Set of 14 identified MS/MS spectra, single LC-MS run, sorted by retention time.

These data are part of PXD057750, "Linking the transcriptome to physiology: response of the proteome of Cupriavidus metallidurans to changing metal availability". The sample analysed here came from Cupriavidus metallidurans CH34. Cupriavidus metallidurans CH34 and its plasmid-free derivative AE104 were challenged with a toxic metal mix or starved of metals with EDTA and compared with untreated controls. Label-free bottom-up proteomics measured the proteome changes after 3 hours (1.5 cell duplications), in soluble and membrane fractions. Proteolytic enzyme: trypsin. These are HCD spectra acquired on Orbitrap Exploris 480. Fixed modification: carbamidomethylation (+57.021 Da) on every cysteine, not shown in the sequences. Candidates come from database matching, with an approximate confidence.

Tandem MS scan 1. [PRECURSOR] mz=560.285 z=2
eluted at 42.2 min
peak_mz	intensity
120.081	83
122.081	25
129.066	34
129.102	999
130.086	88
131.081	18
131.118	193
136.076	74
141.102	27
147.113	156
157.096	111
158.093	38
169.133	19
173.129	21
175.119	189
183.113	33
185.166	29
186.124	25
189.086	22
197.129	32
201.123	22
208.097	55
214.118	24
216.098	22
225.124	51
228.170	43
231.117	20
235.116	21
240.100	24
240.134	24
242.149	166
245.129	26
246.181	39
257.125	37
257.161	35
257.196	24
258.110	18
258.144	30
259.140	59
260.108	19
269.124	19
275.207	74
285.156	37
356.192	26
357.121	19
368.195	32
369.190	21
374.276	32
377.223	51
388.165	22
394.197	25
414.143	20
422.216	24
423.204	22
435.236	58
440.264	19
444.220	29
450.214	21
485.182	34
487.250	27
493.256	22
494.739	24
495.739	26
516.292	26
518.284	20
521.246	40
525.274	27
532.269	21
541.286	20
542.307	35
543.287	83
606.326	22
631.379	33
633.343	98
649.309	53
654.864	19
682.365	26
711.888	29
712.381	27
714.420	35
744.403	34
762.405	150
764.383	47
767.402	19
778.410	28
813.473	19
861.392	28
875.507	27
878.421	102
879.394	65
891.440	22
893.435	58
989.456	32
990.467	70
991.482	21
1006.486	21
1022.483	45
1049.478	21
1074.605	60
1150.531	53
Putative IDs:
1) LQNMGAQMVK (0.99)
From protein: Chaperonin GroEL (groEL, Q1LQS4); Location: 66-75; Taxon: Cupriavidus metallidurans
Annotated peaks: 129.102 y1-H2O; 130.086 y1-NH3; 147.113 y1; 225.124 b2-NH3; 228.170 y2-H2O; 242.149 b2; 246.181 y2; 356.192 b3; 377.223 y3; 633.343 y6; 764.383 y7; 861.392 y8-NH3; 878.421 y8; 989.456 y9-NH3; 1006.486 y9

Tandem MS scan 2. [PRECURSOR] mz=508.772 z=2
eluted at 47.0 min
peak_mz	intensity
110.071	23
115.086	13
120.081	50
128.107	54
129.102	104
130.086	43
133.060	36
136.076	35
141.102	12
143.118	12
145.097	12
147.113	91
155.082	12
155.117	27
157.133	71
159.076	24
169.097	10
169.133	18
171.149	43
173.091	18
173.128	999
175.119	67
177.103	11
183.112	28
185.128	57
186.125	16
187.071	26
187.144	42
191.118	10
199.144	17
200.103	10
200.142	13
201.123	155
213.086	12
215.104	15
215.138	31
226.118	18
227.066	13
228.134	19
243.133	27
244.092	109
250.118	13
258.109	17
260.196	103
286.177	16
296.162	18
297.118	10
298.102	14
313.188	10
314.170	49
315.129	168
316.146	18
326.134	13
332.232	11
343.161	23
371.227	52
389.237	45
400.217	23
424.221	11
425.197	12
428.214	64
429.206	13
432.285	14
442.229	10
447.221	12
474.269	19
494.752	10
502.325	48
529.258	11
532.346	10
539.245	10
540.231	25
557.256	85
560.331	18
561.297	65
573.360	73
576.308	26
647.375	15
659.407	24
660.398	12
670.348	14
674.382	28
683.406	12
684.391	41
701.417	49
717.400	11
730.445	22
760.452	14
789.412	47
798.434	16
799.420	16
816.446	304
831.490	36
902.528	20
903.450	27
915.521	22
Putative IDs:
1) LNDLSAIDR (0.90)
From protein: 2-aminoethylphosphonate--pyruvate transaminase (phnW, Q1LMD7); Location: 144-152; Taxon: Cupriavidus metallidurans
Annotated peaks: 175.119 y1; 200.142 a2; 228.134 b2; 326.134 b3-NH3; 343.161 b3; 474.269 y4; 561.297 y5; 674.382 y6; 789.412 y7; 903.450 y8
Probable co-eluting peptide: TVDQALEIK/2 at m/z 508.78, with 147.113 y1; 201.123 b2; 260.196 y2; 389.237 y3; 502.325 y4; 573.360 y5; 701.417 y6; 816.446 y7

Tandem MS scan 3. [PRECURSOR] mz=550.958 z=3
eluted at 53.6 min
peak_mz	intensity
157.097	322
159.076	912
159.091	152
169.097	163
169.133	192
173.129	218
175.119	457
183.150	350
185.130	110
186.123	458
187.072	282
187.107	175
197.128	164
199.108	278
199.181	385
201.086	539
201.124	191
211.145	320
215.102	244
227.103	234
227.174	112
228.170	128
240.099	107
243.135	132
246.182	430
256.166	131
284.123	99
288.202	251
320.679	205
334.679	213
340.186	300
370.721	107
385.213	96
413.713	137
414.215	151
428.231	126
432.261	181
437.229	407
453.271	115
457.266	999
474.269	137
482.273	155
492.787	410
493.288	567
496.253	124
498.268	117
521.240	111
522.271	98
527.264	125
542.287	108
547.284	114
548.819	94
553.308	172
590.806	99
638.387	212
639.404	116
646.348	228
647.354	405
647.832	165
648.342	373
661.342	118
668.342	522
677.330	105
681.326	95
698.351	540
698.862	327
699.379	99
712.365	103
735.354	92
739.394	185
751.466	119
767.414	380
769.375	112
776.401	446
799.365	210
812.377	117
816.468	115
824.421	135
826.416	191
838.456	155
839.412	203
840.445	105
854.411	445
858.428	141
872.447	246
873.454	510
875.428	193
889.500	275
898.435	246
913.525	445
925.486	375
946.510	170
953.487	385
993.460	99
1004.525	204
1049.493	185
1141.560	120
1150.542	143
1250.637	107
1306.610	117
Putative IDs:
1) VGVTGGPHAQIMEQVK (0.90)
From protein: DL-methionine transporter subunit periplasmic-binding component of ABC superfamily (metQ, Q1LQF4); Location: 31-46; Taxon: Cupriavidus metallidurans
Annotated peaks: 157.097 b2; 228.170 a3; 243.135 y4-H2O++; 246.182 y2; 256.166 b3; 542.287 y9++; 590.806 y10++; 647.832 y12++; 698.351 y13++; 776.401 b9; 858.428 y7-NH3; 946.510 y8
Probable co-eluting peptide: DAPIRDWVK/2 at m/z 550.30, with 187.072 b2; 284.123 b3; 432.261 y3; 547.284 y4; 553.308 b5; 816.468 y6; 854.411 b7; 913.525 y7; 953.487 b8

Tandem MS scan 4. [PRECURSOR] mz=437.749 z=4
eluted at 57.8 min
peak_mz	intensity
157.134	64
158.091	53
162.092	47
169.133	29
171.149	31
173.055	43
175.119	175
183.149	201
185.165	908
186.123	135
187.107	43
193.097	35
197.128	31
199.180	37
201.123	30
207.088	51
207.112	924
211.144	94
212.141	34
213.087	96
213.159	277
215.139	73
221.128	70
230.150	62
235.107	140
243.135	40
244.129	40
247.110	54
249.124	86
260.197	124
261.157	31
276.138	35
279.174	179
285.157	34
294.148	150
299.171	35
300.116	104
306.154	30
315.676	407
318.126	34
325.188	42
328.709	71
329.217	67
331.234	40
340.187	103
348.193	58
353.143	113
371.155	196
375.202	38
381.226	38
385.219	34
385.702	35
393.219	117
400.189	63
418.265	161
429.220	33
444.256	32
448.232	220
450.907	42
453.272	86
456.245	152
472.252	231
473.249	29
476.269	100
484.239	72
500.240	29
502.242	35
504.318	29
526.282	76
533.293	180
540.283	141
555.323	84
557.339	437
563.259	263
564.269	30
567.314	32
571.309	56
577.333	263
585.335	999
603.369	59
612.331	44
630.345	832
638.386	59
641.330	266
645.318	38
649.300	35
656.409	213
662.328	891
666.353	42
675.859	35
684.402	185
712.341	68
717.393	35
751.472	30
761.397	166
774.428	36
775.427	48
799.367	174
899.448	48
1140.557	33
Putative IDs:
1) VLGKPIELVSADHQNK (0.90)
From protein: ABC-type transporter, periplasmic component (Rmet_3518, Q1LHI6); Location: 66-81; Taxon: Cupriavidus metallidurans
Annotated peaks: 185.165 a2; 213.159 b2; 244.129 y2-NH3; 261.157 y2; 400.189 y7++; 450.907 y12+++; 526.282 y4; 675.859 y12++; 712.341 y6; 799.367 y7; 1140.557 y10

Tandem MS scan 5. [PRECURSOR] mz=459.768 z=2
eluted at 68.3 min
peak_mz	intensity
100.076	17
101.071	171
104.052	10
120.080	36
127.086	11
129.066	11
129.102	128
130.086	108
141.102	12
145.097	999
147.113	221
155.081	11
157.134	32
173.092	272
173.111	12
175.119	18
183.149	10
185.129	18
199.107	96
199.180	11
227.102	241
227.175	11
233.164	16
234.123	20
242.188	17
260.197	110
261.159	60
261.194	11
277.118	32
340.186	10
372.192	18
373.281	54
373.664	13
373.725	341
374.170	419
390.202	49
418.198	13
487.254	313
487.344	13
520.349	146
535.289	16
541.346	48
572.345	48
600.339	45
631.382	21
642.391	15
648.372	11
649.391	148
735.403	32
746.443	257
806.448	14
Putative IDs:
1) TAPEFLIK (0.99)
From protein: Transcription termination/antitermination protein NusA (nusA, Q1LLR5); Location: 202-209; Taxon: Cupriavidus metallidurans
Annotated peaks: 120.080 immonium F; 129.102 y1-H2O; 130.086 y1-NH3; 145.097 a2; 147.113 y1; 155.081 b2-H2O; 173.092 b2; 199.107 int(PE-CO); 199.180 int(LI-CO); 227.102 int(PE); 227.175 int(LI); 233.164 int(FL-CO); 242.188 y2-H2O; 260.197 y2; 261.159 int(FL); 277.118 int(EF); 372.192 int(EFL-H2O); 373.281 y3; 373.725 y6++; 374.170 int(PEF); 390.202 int(EFL); 487.254 int(PEFL); 520.349 y4; 600.339 int(PEFLI); 631.382 y5-H2O; 649.391 y5; 746.443 y6
Probable co-eluting peptide: LASLMGSLK/2 at m/z 460.27, with 185.129 b2; 535.289 y5; 648.372 y6; 735.403 y7; 806.448 y8

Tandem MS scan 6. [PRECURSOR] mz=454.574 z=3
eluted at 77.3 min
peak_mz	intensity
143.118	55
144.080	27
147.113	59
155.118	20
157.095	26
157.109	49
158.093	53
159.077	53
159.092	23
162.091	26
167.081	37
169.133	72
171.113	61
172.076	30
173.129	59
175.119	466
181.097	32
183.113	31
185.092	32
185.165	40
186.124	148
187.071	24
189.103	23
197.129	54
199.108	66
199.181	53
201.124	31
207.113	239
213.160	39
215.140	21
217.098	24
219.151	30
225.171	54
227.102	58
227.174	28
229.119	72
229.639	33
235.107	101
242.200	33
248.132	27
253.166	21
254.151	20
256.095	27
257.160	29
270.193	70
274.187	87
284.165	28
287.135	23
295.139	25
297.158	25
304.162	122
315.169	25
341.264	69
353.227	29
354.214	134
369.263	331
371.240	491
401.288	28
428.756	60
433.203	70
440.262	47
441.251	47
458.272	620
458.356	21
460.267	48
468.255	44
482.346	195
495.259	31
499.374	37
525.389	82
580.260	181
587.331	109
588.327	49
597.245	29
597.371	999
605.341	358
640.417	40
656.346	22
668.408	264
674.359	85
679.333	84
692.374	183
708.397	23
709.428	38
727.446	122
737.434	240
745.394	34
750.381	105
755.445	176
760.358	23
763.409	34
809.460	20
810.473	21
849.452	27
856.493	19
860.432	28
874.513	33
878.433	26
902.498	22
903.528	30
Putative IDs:
1) ISNPTVAVFEER (0.90)
From protein: O-Acetylhomoserine sulfhydrylase (metY, Q1LPA6); Location: 75-86; Taxon: Cupriavidus metallidurans
Annotated peaks: 157.109 y1-H2O; 158.093 y1-NH3; 173.129 a2; 175.119 y1; 183.113 b2-H2O; 201.124 b2; 287.135 y2-NH3; 297.158 b3-H2O; 304.162 y2; 315.169 b3; 433.203 y3; 495.259 b5-H2O; 679.333 y5; 750.381 y6; 849.452 y7

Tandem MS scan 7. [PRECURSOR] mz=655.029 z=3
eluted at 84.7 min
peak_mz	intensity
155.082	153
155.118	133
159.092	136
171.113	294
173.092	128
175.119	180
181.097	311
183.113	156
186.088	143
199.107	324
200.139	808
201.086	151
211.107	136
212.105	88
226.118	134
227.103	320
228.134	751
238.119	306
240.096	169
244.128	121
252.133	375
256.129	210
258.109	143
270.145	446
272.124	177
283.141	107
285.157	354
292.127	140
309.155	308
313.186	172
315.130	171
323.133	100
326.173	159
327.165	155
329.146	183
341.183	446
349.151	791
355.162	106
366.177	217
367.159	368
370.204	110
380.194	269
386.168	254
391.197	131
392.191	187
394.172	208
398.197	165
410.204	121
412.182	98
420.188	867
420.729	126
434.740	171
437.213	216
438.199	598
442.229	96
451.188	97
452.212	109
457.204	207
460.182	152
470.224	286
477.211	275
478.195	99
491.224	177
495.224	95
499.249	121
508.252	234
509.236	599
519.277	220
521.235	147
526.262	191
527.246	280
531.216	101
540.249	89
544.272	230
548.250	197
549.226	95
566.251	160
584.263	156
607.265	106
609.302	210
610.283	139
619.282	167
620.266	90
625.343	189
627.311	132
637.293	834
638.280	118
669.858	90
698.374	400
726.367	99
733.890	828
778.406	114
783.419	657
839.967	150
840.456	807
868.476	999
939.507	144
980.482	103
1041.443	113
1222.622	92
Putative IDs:
1) NLGLVAGVELESRPGAPGAR (0.90)
From protein: Beta-alanine-pyruvate aminotransferase (aptA, Q1LRY5); Location: 374-393; Taxon: Cupriavidus metallidurans
Annotated peaks: 175.119 y1; 200.139 a2; 211.107 b2-NH3; 226.118 int(PGA); 228.134 b2; 283.141 int(GAPG); 285.157 b3; 380.194 int(PGAPG); 434.740 y9++; 625.343 y7; 669.858 y13++; 698.374 y14++; 733.890 y15++; 783.419 y16++; 839.967 y17++; 868.476 y9; 980.482 y10-NH3; 1222.622 y12-NH3

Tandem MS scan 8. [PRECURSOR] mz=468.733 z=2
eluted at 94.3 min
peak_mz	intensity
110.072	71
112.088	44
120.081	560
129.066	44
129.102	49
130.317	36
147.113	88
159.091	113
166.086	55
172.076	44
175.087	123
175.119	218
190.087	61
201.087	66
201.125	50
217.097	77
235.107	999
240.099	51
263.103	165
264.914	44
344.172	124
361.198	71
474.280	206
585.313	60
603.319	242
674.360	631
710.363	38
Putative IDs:
1) DFAELWR (0.99)
From protein: Poly(3-hydroxybutyrate) polymerase (phaC1, Q1LNN7); Location: 171-177; Taxon: Cupriavidus metallidurans
Annotated peaks: 112.088 immonium R-NH3; 120.081 immonium F; 159.091 immonium W; 175.119 y1; 201.087 int(AE); 235.107 a2; 263.103 b2; 344.172 y2-NH3; 361.198 y2; 474.280 y3; 585.313 y4-H2O; 603.319 y4; 674.360 y5

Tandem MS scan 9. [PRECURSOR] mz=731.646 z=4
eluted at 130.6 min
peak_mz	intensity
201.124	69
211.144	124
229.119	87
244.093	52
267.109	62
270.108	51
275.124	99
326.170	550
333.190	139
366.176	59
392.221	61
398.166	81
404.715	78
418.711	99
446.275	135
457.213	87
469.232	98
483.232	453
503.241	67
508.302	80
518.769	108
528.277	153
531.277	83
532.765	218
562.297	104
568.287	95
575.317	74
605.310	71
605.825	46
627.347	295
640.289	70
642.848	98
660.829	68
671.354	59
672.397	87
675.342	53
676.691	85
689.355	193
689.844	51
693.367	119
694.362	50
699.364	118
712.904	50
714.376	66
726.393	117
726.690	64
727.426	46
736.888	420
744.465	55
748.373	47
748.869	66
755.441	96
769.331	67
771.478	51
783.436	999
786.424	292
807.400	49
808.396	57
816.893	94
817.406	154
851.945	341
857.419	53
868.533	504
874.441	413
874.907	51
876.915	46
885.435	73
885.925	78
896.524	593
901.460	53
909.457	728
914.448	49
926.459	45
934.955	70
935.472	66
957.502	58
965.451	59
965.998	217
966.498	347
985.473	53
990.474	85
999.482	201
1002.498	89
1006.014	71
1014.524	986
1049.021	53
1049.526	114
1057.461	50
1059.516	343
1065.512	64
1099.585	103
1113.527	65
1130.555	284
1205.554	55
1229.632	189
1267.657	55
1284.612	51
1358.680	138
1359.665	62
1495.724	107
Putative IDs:
1) RIEEVVGIPIDMVSTGPDRDETILLR (0.99)
From protein: Adenylosuccinate synthetase (purA, Q1LLK1); Location: 416-441; Taxon: Cupriavidus metallidurans
Annotated peaks: 201.124 int(EV-CO); 211.144 int(IP); 229.119 int(EV); 270.108 int(GPD); 326.170 int(PID); 392.221 b7++; 457.213 int(PIDM); 508.302 y8++; 528.277 b4; 605.825 y10-NH3++; 627.347 b5; 642.848 y11++; 676.691 y18+++; 693.367 y12++; 714.376 y19+++; 726.393 b13++; 736.888 y13++; 744.465 y6; 755.441 a7; 783.436 b7; 786.424 y14++; 851.945 y15++; 896.524 b8; 909.457 y16++; 965.998 y17++; 966.498 y17++ isotope; 1006.014 y18-NH3++; 1014.524 y18++; 1099.585 y20++; 1267.657 y11-NH3

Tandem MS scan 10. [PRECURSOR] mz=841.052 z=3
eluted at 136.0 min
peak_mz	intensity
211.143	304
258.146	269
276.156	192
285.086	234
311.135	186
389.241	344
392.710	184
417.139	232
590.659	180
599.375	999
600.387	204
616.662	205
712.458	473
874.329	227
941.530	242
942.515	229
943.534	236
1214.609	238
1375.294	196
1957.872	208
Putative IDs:
1) WDDFGSTTFYSDSANDLPLLEK (0.90)
From protein: Phosphoserine phosphatase (serB2, Q1LJ90); Location: 175-196; Taxon: Cupriavidus metallidurans
Annotated peaks: 211.143 int(LP); 258.146 y2-H2O; 276.156 y2; 389.241 y3; 417.139 b3; 599.375 y5; 712.458 y6; 941.530 y8

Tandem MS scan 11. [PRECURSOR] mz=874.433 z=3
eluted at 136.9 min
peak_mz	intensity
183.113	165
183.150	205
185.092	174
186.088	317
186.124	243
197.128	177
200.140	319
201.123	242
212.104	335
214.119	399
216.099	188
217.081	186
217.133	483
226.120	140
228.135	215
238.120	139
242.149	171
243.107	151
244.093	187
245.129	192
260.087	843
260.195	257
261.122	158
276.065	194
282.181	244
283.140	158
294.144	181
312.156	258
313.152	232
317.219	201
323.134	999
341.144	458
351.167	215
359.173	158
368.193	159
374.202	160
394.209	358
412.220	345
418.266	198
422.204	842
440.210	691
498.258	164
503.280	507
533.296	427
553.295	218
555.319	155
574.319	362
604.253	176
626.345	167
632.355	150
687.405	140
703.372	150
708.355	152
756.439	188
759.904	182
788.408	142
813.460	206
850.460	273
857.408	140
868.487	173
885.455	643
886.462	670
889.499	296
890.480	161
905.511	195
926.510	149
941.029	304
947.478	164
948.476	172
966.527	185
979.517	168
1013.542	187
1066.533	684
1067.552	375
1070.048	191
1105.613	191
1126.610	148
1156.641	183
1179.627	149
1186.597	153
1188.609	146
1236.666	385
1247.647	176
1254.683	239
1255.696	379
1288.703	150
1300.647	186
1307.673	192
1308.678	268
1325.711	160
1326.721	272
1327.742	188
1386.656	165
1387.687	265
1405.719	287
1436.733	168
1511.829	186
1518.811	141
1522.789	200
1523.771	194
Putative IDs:
1) [Gln->pyro-Glu]-QGATVIGTATSESGAAGISEYLAGEGLK (0.99)
From protein: 3-oxoacyl-[acyl-carrier-protein] reductase (fabG, Q1LKM1); Location: 30-57; Taxon: Cupriavidus metallidurans
Annotated peaks: 212.104 a3; 216.099 int(SGA); 242.149 int(AGI); 244.093 int(GEG); 260.195 y2; 317.219 y3; 323.134 b4-H2O; 341.144 b4; 412.220 a5; 422.204 b5-H2O; 440.210 b5; 503.280 y5; 553.295 b6; 574.319 y6; 687.405 y7; 850.460 y8; 979.517 y9; 1066.533 y10; 1179.627 y11; 1236.666 y12; 1307.673 y13; 1308.678 y13 isotope; 1522.789 y16

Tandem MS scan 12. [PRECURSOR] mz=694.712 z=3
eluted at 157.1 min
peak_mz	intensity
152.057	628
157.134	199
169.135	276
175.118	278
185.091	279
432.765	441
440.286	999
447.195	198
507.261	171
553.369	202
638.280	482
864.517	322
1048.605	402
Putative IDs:
1) M[Oxidation]LDAVIDFLPSPVDIPPVK (0.90)
From protein: Elongation factor G 1 (fusA1, Q1LI29); Location: 278-296; Taxon: Cupriavidus metallidurans
Annotated peaks: 185.091 int(PS); 432.765 y8++; 440.286 y4; 447.195 b4; 553.369 y5; 864.517 y8; 1048.605 y10

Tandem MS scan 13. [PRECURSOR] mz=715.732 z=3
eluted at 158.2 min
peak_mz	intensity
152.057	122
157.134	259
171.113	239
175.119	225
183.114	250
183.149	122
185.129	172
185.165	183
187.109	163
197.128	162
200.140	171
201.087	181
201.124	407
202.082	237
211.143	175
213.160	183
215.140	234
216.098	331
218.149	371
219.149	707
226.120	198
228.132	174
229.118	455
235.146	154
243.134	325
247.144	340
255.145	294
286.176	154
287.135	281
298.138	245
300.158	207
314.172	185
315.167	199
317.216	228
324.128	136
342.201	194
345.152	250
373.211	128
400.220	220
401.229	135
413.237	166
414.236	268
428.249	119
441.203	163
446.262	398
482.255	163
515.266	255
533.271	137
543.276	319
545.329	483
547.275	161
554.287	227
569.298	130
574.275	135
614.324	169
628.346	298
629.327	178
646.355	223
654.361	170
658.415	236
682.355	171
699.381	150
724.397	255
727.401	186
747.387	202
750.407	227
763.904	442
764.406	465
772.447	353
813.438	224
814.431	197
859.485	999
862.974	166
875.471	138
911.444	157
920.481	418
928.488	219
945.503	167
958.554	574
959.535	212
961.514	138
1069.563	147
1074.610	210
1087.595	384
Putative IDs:
1) VFNTALVEALEVSNLVEVAK (0.99)
From protein: Succinate dehydrogenase flavoprotein subunit (sdhA, Q1LKG5); Location: 509-528; Taxon: Cupriavidus metallidurans
Annotated peaks: 200.140 y2-H2O; 201.124 y2-NH3; 218.149 y2; 219.149 a2; 247.144 b2; 286.176 int(TAL); 287.135 int(NTA); 314.172 int(EAL); 315.167 int(SNL); 317.216 y3; 342.201 int(LVE); 400.220 int(NTAL); 413.237 int(ALVE); 414.236 int(VSNL); 428.249 y4-H2O; 446.262 y4; 515.266 b5-H2O; 533.271 b5; 545.329 y5; 628.346 b6-H2O; 629.327 b6-NH3; 646.355 b6; 658.415 y6; 727.401 b7-H2O; 750.407 y14++; 772.447 y7; 859.485 y8; 928.488 b9-NH3; 945.503 b9; 958.554 y9; 1087.595 y10

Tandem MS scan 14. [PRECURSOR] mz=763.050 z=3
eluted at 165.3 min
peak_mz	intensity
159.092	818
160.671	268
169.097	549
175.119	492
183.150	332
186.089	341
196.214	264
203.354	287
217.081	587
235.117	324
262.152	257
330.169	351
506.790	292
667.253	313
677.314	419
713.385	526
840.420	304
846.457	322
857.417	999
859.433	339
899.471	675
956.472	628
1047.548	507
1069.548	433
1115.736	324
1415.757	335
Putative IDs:
1) DTANAVFGNAASVLVGDFLYSR (0.90)
From protein: Octaprenyl diphosphate synthase (ispB, Q1LIP7); Location: 100-121; Taxon: Cupriavidus metallidurans
Annotated peaks: 175.119 y1; 217.081 b2; 262.152 y2; 857.417 y7; 899.471 y17-NH3++; 956.472 y8; 1069.548 y9